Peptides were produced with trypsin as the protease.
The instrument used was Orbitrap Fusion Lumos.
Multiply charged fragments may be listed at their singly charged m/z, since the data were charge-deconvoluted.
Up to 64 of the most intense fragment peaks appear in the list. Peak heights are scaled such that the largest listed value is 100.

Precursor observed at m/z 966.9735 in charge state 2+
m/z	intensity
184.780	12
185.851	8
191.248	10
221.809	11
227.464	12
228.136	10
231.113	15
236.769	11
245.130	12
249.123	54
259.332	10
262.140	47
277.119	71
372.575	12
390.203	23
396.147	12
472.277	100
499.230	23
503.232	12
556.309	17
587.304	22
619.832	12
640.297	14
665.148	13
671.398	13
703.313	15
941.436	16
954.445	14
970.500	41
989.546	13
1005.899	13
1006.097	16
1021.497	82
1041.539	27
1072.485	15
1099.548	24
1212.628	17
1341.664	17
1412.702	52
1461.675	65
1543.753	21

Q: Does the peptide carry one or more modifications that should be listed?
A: Modifications to report: none.

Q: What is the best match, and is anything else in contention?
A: EFLMAEIEHFVDPLDK
Confidence: very strong
Could also be: none found

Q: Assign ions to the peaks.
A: 245.130 internal LM, 249.123 a2+, 262.140 y2+, 277.119 b2+, 390.203 b3+, 472.277 y4+, 499.230 internal HFVD, 503.232 b4-H2O+, 587.304 y5+, 703.313 b6-H2O+, 970.500 y8+, 1099.548 y9+, 1212.628 y10+, 1341.664 y11+, 1412.702 y12+, 1461.675 b12+, 1543.753 y13+

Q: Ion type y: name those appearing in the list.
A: y2, y4, y5, y8, y9, y10, y11, y12 and y13.

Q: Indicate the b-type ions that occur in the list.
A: b2, b3 and b12.